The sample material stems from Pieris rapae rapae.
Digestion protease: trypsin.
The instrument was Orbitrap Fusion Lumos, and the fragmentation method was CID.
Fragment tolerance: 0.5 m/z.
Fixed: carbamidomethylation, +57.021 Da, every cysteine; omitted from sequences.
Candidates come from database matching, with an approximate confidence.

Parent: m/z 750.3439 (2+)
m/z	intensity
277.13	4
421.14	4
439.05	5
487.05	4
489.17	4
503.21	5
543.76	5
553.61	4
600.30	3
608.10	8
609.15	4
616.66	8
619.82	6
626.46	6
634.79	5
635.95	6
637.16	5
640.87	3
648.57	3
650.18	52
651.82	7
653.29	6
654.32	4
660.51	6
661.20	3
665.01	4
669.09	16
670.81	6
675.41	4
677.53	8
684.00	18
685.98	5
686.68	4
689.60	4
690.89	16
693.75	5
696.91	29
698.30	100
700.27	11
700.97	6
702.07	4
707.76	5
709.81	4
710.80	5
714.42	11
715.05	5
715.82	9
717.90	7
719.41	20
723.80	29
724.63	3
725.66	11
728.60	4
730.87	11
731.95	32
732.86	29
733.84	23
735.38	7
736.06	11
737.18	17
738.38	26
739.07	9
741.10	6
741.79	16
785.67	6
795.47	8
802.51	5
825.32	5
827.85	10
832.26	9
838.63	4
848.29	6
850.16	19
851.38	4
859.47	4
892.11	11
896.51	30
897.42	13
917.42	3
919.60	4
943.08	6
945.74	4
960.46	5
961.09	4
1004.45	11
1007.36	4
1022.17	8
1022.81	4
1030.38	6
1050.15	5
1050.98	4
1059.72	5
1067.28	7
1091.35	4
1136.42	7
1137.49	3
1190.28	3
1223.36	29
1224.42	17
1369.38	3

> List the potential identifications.
LYSEDELPQDYK
Confidence in the match: high

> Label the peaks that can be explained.
277.13 = b2, 608.10 = b5, 609.15 = b5 isotope, 650.18 = y5, 737.18 = b6, 832.26 = b7-H2O, 850.16 = b7, 1007.36 = y8, 1136.42 = y9, 1137.49 = y9 isotope, 1190.28 = b10, 1223.36 = y10, 1224.42 = y10 isotope, 1369.38 = y11-NH3

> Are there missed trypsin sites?
No missed cleavages.

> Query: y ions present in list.
y5, y8, y9 and y10.

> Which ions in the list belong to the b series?
b2, b5, b6, b7 and b10.

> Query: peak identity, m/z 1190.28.
The signal at m/z 1190.28 corresponds to b10, namely the first 10 residues (LYSEDELPQD), charge 1+.